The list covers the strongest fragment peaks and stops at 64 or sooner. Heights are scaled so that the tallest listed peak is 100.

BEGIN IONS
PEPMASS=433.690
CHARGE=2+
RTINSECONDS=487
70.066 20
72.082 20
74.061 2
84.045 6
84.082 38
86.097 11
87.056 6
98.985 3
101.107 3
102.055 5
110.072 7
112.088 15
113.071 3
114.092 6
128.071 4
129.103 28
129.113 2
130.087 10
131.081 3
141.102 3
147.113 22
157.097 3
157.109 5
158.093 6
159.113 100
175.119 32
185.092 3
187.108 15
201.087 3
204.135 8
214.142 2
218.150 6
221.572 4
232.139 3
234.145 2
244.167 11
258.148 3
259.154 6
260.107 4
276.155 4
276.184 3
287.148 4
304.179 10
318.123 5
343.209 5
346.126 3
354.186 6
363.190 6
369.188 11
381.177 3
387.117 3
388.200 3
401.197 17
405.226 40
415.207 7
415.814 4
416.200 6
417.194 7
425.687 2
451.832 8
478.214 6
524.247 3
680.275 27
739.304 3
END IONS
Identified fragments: imm(V) 72.082 | imm(E-H2O) 84.045 | imm(K-NH3) 84.082 | imm(K) 101.107 | imm(E) 102.055 | y1-H2O 129.103 | y1-NH3 130.087 | y1 147.113 | a2 159.113 | b2 187.108 | y2-H2O 258.148 | y2 276.155 | y3 363.190 | y4 478.214 | y6 680.275
Ranked matches:
  SVSDDSEK (prob. 99%)
Chemical formula: C33H55N9O18 | Monoisotopic mass: 865.3665 Da | Bond coverage: 5 of 7 | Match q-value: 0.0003 | Source protein: Cullin-3 (CUL3, Q13618) | Residues: 445-452 | Taxon: Homo sapiens | Observed mass: 865.365 Da | Residues the ladder does not order: S1-V2, S3-D4

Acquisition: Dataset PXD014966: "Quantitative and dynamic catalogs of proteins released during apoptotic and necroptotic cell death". The sample analysed here came from Homo sapiens. Experimental condition: time: 7 h; method: label-free. Cleaved with trypsin. The fragments were produced by HCD.